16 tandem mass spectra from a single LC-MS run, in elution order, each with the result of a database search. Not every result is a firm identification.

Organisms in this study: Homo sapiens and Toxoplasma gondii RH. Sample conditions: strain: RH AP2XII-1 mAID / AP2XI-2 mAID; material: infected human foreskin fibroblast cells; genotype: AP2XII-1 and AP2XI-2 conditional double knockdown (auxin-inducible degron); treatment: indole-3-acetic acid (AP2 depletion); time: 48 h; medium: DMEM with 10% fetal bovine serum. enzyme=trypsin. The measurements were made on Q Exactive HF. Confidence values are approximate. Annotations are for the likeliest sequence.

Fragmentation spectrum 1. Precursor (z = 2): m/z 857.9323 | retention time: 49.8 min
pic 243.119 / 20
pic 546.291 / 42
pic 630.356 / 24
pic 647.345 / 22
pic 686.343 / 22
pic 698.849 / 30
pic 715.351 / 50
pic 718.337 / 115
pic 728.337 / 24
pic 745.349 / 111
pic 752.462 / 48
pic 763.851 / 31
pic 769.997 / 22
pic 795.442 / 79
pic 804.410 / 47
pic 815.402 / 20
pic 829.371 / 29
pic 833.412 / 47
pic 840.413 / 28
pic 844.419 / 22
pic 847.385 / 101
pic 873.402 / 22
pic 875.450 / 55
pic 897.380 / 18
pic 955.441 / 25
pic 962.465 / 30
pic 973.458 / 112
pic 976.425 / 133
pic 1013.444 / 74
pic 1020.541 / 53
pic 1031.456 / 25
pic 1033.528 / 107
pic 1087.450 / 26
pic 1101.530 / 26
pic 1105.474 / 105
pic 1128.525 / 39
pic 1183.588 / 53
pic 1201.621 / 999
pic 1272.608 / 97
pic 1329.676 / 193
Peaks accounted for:
  630.356 y6
  804.410 y8 +SS
  875.450 y9 +A
  1033.528 y11 +GT
  1201.621 y13 +PA
  1329.676 y15 +GA
  1183.588 y13-H2O
ID: AQNAGAPAGTASSPSSALR selected as M+1 (90%)
Calculated mass: 1712.8442 Da | Backbone bonds with an ion: 6 of 18 | Observed mass: 1713.850 Da (M+1 peak) | Residues whose order the peaks leave open: A1-A4, G5-A6, P7-A8, G9-T10, P14-R19

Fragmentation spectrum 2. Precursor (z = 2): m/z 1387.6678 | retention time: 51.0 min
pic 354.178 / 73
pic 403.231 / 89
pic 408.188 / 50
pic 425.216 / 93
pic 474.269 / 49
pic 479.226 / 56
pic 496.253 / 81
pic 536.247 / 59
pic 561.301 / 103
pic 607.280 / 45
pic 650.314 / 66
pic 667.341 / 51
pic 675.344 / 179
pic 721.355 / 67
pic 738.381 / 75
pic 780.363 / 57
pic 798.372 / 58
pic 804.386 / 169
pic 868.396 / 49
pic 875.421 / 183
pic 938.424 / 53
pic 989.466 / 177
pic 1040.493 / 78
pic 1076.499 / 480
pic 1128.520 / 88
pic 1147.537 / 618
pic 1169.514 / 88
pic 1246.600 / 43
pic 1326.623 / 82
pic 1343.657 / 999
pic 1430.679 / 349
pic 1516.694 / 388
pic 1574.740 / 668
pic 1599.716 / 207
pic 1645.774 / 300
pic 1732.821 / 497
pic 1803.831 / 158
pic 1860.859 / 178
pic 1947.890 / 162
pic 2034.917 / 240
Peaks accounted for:
  403.231 y5
  474.269 y6 +A
  561.301 y7 +S
  675.344 y8 +N
  804.386 y9 +E
  875.421 y10 +A
  989.466 y11 +N
  1076.499 y12 +S
  1147.537 y13 +A
  1246.600 y14 +V
  1343.657 y15 +P
  1430.679 y16 +S
  1574.740 y18 +GS
  1645.774 y19 +A
  1732.821 y20 +S
  1803.831 y21 +A
  1860.859 y22 +G
  1947.890 y23 +S
  2034.917 y24 +S
  667.341 b7
  738.381 b8 +A
  1040.493 b12
  1326.623 y15-NH3
  650.314 b7-NH3
  721.355 b8-NH3
  354.178 int PAAN
  425.216 int PAANA
  496.253 int PAANAA
ID: IEPAANAASSGASAGSSPVASNAENSAGGAAK selected as M+2 (99%)
Calculated mass: 2771.2958 Da | Backbone bonds with an ion: 20 of 31 | Source protein: peptidylprolyl isomerase (TGRH88_053210, A0A7J6JXU9) | Position in protein: 340-371 | Protein's organism: Toxoplasma gondii | Observed mass: 2773.321 Da (M+2 peak) | Residues whose order the peaks leave open: I1-A7, G15-S16, G28-K32

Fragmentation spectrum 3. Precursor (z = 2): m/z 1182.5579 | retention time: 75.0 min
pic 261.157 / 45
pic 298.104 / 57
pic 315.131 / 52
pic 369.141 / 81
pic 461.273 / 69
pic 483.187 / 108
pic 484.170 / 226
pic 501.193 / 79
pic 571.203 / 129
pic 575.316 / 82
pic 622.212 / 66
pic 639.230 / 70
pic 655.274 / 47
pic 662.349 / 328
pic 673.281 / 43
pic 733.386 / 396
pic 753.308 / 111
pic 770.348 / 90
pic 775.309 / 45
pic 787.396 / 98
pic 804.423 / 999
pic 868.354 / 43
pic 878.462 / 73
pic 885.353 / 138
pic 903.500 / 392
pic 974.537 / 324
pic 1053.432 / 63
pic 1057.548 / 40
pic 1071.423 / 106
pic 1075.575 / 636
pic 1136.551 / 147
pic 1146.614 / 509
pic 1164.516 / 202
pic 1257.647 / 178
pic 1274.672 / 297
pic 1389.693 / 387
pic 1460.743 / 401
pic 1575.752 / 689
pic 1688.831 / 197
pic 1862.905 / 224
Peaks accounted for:
  261.157 y2 +NK
  461.273 y4 +SL
  575.316 y5 +N
  662.349 y6 +S
  733.386 y7 +A
  804.423 y8 +A
  903.500 y9 +V
  974.537 y10 +A
  1075.575 y11 +T
  1146.614 y12 +A
  1274.672 y13 +Q
  1389.693 y14 +D
  1460.743 y15 +A
  1575.752 y16 +D
  1862.905 y19 +SSL
  315.131 b3 +QAD
  501.193 b5 +AD
  787.396 y8-NH3
  1257.647 y13-NH3
  298.104 b3-NH3
  369.141 b4-NH3
  483.187 b5-H2O
  484.170 b5-NH3
  571.203 b6-NH3
  885.353 b9-H2O
  1071.423 b11-H2O
ID: QADADSSLDADQATAVAASNSLNK selected as M+1 (99%)
Calculated mass: 2362.0884 Da | Backbone bonds with an ion: 16 of 23 | Source protein: Adenylosuccinate lyase, putative (BN1205_028510, B6KRK8) | Position in protein: 127-150 | Protein's organism: Toxoplasma gondii | Observed mass: 2363.101 Da (M+1 peak) | Residues whose order the peaks leave open: Q1-D3, A4-D5, S6-L8, S21-L22, N23-K24

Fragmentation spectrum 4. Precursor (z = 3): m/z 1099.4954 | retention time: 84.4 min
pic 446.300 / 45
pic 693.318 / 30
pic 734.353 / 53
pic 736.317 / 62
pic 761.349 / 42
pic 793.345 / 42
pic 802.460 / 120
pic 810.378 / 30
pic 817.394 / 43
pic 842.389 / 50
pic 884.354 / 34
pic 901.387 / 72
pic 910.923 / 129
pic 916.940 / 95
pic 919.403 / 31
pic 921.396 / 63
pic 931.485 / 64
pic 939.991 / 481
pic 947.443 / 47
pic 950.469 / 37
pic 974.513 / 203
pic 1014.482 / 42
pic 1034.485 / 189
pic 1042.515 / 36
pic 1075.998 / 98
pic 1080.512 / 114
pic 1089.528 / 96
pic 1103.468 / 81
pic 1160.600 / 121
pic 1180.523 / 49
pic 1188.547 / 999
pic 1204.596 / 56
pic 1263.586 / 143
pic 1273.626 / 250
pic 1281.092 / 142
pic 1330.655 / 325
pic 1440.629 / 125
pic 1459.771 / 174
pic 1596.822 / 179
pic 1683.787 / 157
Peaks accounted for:
  802.460 y7
  974.513 y9 +GD
  1089.528 y10 +D
  1273.626 y12 +PS
  1330.655 y13 +G
  734.353 y14 2+ +H
  1683.787 y16 +SE
  842.389 y16 2+
  910.923 y17 2+ +H
  1075.998 y20 2+ +C(cam)AV
  1188.547 y22 2+ +PQ
  1281.092 y24 2+ +GQ
  919.403 b10
  1103.468 b22 2+
  901.387 b10-H2O
  693.318 int PQC(cam)AVH
ID: GGLTSGTC(cam)GQPQC(cam)AVHSEHGPSDGDVC(cam)LAALR selected as M+2 (90%)
Calculated mass: 3293.4612 Da | Backbone bonds with an ion: 11 of 31 | Observed mass: 3295.464 Da (M+2 peak) | Residues whose order the peaks leave open: G1-C8, G9-Q10, P11-Q12, C13-V15, S17-E18, P21-S22, G24-D25, V26-R32

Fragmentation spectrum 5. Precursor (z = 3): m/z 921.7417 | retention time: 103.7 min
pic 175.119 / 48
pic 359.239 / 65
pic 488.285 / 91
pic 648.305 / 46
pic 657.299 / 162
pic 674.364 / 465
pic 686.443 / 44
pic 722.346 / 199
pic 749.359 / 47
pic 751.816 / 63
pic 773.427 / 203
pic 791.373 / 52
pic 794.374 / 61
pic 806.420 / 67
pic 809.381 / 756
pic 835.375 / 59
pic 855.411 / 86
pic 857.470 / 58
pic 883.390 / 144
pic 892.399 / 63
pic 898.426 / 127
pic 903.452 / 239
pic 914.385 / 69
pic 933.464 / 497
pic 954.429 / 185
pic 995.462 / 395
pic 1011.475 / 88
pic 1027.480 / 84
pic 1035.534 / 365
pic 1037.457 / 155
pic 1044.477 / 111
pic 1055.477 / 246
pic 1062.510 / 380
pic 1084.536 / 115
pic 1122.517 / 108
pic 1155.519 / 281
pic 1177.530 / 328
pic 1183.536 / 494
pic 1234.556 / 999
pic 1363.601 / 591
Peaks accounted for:
  175.119 y1 +R
  359.239 y3 +AI
  488.285 y4 +E
  674.364 y5 +W
  773.427 y6 +V
  933.464 y7 +C(cam)
  1062.510 y8 +E
  1177.530 y9 +D
  1234.556 y10 +G
  1363.601 y11 +E
  657.299 b6
  883.390 b8 +PE
  954.429 b9 +A
  1055.477 b10 +T
  1183.536 b11 +Q
  1122.517 y19-H2O 2+
  1037.457 b10-H2O
  1027.480 a10
ID: GGQEERPEATQSEEGDEC(cam)VWEAIR selected as M+1 (99%)
Calculated mass: 2761.1886 Da | Backbone bonds with an ion: 15 of 23 | Observed mass: 2762.203 Da (M+1 peak) | Residues whose order the peaks leave open: G1-R6, P7-E8, S12-E13, A22-I23

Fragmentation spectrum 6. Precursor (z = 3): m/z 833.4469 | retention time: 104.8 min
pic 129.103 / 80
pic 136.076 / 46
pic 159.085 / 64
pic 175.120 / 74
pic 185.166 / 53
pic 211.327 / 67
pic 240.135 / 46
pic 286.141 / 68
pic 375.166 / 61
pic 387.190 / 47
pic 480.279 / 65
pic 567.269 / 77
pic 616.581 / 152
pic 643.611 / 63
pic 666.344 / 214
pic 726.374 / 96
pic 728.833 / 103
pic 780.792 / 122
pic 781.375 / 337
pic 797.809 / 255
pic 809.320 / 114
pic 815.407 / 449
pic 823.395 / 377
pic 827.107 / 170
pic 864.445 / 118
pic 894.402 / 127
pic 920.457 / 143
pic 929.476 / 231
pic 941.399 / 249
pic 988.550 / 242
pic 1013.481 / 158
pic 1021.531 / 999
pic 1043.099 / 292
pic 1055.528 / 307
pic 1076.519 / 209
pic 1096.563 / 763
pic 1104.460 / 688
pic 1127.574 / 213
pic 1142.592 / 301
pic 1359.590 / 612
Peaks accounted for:
  988.550 y11
  1021.531 y20 2+
  129.103 y1-H2O
  827.107 prec-NH3 3+
ID: QAALAGQILNEQRDASGALQSGAVK selected as M+2 (45%); else none of these (55%)
Observed mass: 2497.319 Da (M+2 peak)

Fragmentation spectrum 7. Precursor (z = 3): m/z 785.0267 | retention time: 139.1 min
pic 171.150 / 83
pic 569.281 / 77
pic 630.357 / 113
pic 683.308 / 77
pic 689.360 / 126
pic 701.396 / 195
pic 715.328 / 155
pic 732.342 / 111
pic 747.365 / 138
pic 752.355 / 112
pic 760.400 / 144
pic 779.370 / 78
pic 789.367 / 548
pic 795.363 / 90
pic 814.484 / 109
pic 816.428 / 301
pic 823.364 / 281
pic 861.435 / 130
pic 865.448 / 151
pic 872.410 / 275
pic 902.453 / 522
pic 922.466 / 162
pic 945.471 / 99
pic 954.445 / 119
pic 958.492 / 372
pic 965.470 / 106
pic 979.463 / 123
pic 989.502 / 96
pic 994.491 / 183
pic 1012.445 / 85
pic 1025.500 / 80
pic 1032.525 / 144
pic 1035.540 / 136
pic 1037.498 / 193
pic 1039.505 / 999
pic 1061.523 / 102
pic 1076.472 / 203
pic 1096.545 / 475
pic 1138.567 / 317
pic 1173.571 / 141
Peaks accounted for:
  569.281 y4
  732.342 y5 +Y
  789.367 y6 +G
  902.453 y7 +L
  1039.505 y8 +H
  1138.567 y9 +V
  715.328 y11 2+ +C(cam)M
  823.364 y13 2+ +TD
  954.445 y15 2+ +YV
  1076.472 y17 2+ +ED
  171.150 a2
ID: VVEDYVTDC(cam)MVHLGYQEHR selected as M+3 (99%)
Calculated mass: 2349.0518 Da | Backbone bonds with an ion: 10 of 18 | Observed mass: 2352.058 Da (M+3 peak) | Residues whose order the peaks leave open: E3-D4, Y5-V6, T7-D8, C9-M10, Q16-R19

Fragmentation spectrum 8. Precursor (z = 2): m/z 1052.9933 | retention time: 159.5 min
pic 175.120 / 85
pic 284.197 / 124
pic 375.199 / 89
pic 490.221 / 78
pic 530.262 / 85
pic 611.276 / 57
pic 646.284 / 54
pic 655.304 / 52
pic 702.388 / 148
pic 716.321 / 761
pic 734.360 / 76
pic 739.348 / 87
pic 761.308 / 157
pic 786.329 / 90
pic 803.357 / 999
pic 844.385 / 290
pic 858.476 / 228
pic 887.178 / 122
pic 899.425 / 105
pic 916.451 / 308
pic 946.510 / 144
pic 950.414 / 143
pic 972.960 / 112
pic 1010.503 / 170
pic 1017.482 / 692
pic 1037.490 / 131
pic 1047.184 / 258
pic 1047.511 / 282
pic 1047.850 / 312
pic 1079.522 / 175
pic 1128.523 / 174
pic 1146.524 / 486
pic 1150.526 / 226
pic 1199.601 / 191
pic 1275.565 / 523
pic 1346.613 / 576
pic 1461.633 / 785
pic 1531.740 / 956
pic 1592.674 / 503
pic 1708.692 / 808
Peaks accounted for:
  175.120 y1 +R
  375.199 y3 +AE
  490.221 y4 +D
  716.321 y6 +PE
  803.357 y7 +S
  916.451 y8 +L
  1017.482 y9 +T
  1146.524 y10 +E
  1275.565 y11 +E
  1346.613 y12 +A
  1461.633 y13 +D
  1592.674 y14 +M
  284.197 b3 +AVL
  786.329 y7-NH3
  899.425 y8-NH3
  1128.523 y10-H2O
ID: AVLLDMDAEETLSPEDAER selected as M+1 (99%)
Calculated mass: 2102.9678 Da | Backbone bonds with an ion: 13 of 18 | Source protein: Putative SAM-dependent RNA methyltransferase (BN1205_009890, B9PVE0) | Position in protein: 77-95 | Protein's organism: Toxoplasma gondii | Observed mass: 2103.972 Da (M+1 peak) | Residues whose order the peaks leave open: A1-L3, L4-D5, P14-E15, A17-E18

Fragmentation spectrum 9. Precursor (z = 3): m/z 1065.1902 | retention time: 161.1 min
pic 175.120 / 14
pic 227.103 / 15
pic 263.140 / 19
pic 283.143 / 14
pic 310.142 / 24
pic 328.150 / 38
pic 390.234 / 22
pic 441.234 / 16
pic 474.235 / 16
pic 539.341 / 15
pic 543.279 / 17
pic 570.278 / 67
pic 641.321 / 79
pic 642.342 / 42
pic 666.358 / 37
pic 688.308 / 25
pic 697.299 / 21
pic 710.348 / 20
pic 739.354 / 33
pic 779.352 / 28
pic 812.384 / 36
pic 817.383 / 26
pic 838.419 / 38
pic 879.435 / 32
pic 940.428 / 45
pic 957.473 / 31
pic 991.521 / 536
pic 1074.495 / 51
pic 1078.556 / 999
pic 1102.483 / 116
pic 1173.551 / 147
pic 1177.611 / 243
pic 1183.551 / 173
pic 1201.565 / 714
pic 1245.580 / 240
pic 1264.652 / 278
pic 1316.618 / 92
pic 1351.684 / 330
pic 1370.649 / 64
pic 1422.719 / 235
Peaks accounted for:
  175.120 y1 +R
  666.358 y6
  991.521 y9 +PVE
  1078.556 y10 +S
  1177.611 y11 +V
  1264.652 y12 +S
  1351.684 y13 +S
  1422.719 y14 +A
  688.308 b6
  1102.483 b10
  1201.565 b11 +V
  1183.551 b11-H2O
  812.384 b15-H2O 2+
  1074.495 a10
  227.103 int PE
  263.140 int VY
  310.142 int PET-H2O
  328.150 int PET
  441.234 int PETL
  570.278 int PETLE
ID: ATEEEKEDGLVPETLEASSVSPVETAGVYR selected as M+1 (90%)
Calculated mass: 3191.5358 Da | Backbone bonds with an ion: 11 of 29 | Source protein: Rhodanese domain-containing protein (BN1205_025190, A0A0F7UX16) | Position in protein: 1095-1124 | Protein's organism: Toxoplasma gondii | Observed mass: 3192.549 Da (M+1 peak) | Residues whose order the peaks leave open: A1-K6, E7-L10, P12-E16, P22-E24, T25-Y29

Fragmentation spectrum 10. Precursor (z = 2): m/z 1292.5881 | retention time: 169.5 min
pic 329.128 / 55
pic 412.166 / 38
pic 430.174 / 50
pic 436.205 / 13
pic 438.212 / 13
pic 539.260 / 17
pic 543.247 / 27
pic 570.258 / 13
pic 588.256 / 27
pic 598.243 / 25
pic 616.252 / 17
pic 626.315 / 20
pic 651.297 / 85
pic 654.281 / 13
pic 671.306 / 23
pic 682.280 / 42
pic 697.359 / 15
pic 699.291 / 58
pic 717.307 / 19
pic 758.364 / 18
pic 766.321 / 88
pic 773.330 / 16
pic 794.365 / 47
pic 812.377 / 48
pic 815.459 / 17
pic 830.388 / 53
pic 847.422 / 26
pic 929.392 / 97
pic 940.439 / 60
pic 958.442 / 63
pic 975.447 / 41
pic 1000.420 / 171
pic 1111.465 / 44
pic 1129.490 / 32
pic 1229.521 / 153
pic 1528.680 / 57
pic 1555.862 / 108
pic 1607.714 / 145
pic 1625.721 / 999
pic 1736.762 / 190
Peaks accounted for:
  436.205 y4
  651.297 y6 +NT
  766.321 y7 +D
  929.392 y8 +Y
  1000.420 y9 +A
  1229.521 y11 +TQ
  1528.680 y14 +ADL
  1625.721 y15 +P
  329.128 b3 +C(cam)PA
  430.174 b4 +T
  616.252 b5 +W
  717.307 b6 +T
  830.388 b7 +L
  958.442 b8 +Q
  1111.465 y10-NH3
  1607.714 y15-H2O
  1736.762 y16-NH3
  975.447 y18-H2O 2+
  412.166 b4-H2O
  598.243 b5-H2O
  699.291 b6-H2O
  812.377 b7-H2O
  940.439 b8-H2O
  588.256 a5
  626.315 int PADLTQ
ID: C(cam)PATWTLQPADLTQAYDNTDSSK selected as M+1 (99%)
Calculated mass: 2582.1595 Da | Backbone bonds with an ion: 13 of 22 | Source protein: SAG-related sequence SRS23 (TGRH88_031740, A0A7J6K8P8) | Position in protein: 60-82 | Protein's organism: Toxoplasma gondii | Observed mass: 2583.162 Da (M+1 peak) | Residues whose order the peaks leave open: C1-A3, A10-L12, T13-Q14, N18-T19, D20-K23

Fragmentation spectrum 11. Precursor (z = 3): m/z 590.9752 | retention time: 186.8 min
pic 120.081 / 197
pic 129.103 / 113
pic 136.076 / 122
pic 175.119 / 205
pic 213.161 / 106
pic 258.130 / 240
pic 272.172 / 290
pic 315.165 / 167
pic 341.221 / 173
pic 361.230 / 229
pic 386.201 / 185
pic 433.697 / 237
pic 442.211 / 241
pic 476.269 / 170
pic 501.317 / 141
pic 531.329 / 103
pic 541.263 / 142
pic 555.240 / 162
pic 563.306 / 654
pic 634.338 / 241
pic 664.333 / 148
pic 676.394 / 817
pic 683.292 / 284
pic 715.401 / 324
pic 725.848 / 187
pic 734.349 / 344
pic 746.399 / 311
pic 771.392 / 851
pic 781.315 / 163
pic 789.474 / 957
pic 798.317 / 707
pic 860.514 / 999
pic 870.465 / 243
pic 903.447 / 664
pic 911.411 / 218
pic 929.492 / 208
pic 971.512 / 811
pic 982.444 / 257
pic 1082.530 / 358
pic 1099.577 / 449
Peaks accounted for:
  476.269 y4
  563.306 y5 +S
  676.394 y6 +L
  789.474 y7 +L
  860.514 y8 +A
  798.317 b8
  911.411 b9 +I
  982.444 b10 +A
  129.103 y1-H2O
ID: N(deam)GGLGHM(ox)NIALLSDLTK (45%); else NGGLGHM(ox)N(deam)IALLSDLTK (40%)
Source protein: Thioredoxin-dependent peroxide reductase, mitochondrial (PRDX3, P30048) | Position in protein: 150-166 | Protein's organism: Homo sapiens | Observed mass: 1769.904 Da

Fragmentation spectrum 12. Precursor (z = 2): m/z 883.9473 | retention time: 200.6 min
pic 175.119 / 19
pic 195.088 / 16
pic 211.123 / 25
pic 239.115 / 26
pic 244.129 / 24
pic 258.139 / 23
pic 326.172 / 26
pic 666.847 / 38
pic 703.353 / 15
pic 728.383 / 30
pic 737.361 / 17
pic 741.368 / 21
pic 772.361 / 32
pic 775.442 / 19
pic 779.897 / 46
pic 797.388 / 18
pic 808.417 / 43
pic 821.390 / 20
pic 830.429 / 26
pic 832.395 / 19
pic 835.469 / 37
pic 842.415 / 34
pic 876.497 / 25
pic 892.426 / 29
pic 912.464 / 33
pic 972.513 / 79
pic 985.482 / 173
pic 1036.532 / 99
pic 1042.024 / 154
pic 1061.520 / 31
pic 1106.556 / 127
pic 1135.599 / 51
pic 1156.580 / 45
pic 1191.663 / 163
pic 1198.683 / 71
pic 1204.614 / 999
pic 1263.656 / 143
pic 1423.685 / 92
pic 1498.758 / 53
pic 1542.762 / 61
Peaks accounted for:
  876.497 y8
  1036.532 y9 +C(cam)
  1135.599 y10 +V
  1263.656 y12 +GA
  1423.685 y13 +C(cam)
  244.129 b3 +SGV
ID: SGVVC(cam)GAVC(cam)TTLETLAK selected as M+1 (90%)
Calculated mass: 1764.8750 Da | Backbone bonds with an ion: 6 of 16 | Source protein: SCY kinase-related protein (Incomplete catalytic triad) (BN1205_053380, V4Z3I2) | Position in protein: 580-596 | Protein's organism: Toxoplasma gondii | Observed mass: 1765.880 Da (M+1 peak) | Residues whose order the peaks leave open: S1-V3, G6-A7, T10-K17

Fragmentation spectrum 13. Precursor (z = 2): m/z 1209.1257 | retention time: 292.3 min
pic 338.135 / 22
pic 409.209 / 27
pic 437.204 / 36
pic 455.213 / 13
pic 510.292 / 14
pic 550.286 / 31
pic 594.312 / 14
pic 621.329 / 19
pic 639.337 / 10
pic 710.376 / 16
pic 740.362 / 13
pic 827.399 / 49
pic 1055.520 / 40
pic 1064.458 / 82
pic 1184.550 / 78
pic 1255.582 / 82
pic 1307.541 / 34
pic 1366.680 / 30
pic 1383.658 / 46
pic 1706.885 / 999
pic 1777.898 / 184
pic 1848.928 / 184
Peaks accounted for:
  740.362 y6
  827.399 y7 +S
  1055.520 y9 +EV
  1184.550 y10 +E
  1255.582 y11 +A
  1383.658 y12 +Q
  1706.885 y15 +PLL
  1777.898 y16 +A
  1848.928 y17 +A
  455.213 b4
  639.337 b6 +LA
  710.376 b7 +A
  338.135 b3-H2O
  437.204 b4-H2O
  550.286 b5-H2O
  621.329 b6-H2O
  510.292 int PEVLA
ID: EPEVLAAPLLQAEEVSFSYAPR selected as M+1 (90%)
Calculated mass: 2415.2322 Da | Backbone bonds with an ion: 10 of 21 | Source protein: ATP-binding cassette sub-family F member 1 (BN1205_010090, A0A0F7URF8) | Position in protein: 537-558 | Protein's organism: Toxoplasma gondii | Observed mass: 2416.237 Da (M+1 peak) | Residues whose order the peaks leave open: E1-V4, P8-L10, E14-V15, F17-R22

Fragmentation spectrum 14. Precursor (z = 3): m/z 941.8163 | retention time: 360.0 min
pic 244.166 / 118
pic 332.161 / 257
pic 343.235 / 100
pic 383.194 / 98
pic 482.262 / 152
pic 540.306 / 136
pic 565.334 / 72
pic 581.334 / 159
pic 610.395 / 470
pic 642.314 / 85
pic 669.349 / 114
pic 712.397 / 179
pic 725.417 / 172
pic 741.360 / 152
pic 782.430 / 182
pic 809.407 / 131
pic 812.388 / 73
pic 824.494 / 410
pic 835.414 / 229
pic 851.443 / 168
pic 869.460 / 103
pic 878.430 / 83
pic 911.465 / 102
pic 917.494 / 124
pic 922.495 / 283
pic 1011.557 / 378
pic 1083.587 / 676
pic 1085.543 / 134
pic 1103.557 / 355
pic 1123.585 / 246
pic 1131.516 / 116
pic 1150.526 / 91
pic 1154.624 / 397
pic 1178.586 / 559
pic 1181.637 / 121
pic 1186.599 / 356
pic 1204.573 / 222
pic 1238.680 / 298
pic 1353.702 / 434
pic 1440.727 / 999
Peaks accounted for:
  244.166 y2 +PK
  343.235 y3 +V
  610.395 y6 +PAV
  725.417 y7 +D
  824.494 y8 +V
  1083.587 y10 +C(cam)V
  1154.624 y11 +A
  540.306 b5
  669.349 b6 +E
  782.430 b7 +L
  869.460 b8 +S
  1103.557 b10 +AY
  851.443 b8-H2O
  922.495 b9-H2O
  1085.543 b10-H2O
  1186.599 b11-H2O
  383.194 int VDPA
ID: PLTLDELSAYTFGNFAC(cam)VVDPAVVPK (90%)
Calculated mass: 2822.4201 Da | Backbone bonds with an ion: 12 of 25 | Observed mass: 2822.427 Da | Residues whose order the peaks leave open: P1-D5, A9-Y10, T11-F15, C17-V18, P21-V23, P25-K26

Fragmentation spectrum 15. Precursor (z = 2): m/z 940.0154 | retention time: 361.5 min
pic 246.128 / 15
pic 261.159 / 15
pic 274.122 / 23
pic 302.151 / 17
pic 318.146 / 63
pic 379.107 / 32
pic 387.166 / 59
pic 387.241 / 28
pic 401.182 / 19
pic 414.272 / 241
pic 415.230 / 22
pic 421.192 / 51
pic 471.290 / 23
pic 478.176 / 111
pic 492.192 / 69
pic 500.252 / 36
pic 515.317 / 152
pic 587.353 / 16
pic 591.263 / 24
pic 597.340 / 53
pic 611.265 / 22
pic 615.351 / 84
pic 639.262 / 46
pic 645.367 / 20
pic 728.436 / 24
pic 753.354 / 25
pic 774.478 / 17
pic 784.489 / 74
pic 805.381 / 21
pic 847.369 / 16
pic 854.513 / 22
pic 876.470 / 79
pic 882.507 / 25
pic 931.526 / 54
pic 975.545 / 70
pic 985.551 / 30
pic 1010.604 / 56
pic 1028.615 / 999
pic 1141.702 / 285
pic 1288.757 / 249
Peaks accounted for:
  414.272 y4
  515.317 y5 +T
  784.489 y8 +GLV
  1028.615 y10 +PF
  1141.702 y11 +L
  1288.757 y12 +F
  318.146 b2 +VW(diox)
  478.176 b3 +C(cam)
  591.263 b4 +L
  1010.604 y10-H2O
  246.128 int C(cam)L-CO
  261.159 int LF
  274.122 int C(cam)L
  302.151 int PFG
  379.107 int W(diox)C(cam)
  421.192 int C(cam)LF
  492.192 int W(diox)C(cam)L
  615.351 int PFGLVT
  639.262 int W(diox)C(cam)LF
ID: VW(diox)C(cam)LFLPFGLVTPGIK (90%)
Calculated mass: 1878.0114 Da | Backbone bonds with an ion: 8 of 15 | Observed mass: 1878.016 Da | Residues whose order the peaks leave open: V1-W2, P7-F8, G9-V11, P13-K16

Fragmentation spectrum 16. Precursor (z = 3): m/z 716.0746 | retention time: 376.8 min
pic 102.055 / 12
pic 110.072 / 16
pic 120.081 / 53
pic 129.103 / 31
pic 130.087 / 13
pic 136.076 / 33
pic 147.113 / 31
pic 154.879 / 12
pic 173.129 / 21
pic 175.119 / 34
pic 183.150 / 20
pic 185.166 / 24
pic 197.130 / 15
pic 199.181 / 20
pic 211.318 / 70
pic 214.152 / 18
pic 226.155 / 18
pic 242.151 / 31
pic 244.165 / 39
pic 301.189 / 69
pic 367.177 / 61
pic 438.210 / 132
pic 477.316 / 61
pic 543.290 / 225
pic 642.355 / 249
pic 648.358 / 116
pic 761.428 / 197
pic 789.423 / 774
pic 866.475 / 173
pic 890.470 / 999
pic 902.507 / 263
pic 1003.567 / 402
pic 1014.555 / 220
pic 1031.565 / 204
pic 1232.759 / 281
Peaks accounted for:
  147.113 y1 +K
  244.165 y2 +P
  301.189 y3 +G
  543.290 y5 +NQ
  642.355 y6 +V
  789.423 y7 +F
  902.507 y8 +I
  367.177 b3 +TAH(cam)
  438.210 b4 +A
  648.358 b6 +PL
  761.428 b7 +I
  890.470 b8 +E
  1003.567 b9 +L
  129.103 y1-H2O
  130.087 y1-NH3
  226.155 y2-H2O
  1014.555 y18-NH3 2+
  242.151 int LQ
  102.055 Imm-E
  110.072 Imm-H
  120.081 Imm-F
ID: TAH(cam)APLIELLQIFVNQGPK (70%); else none of these (30%)
Observed mass: 2145.202 Da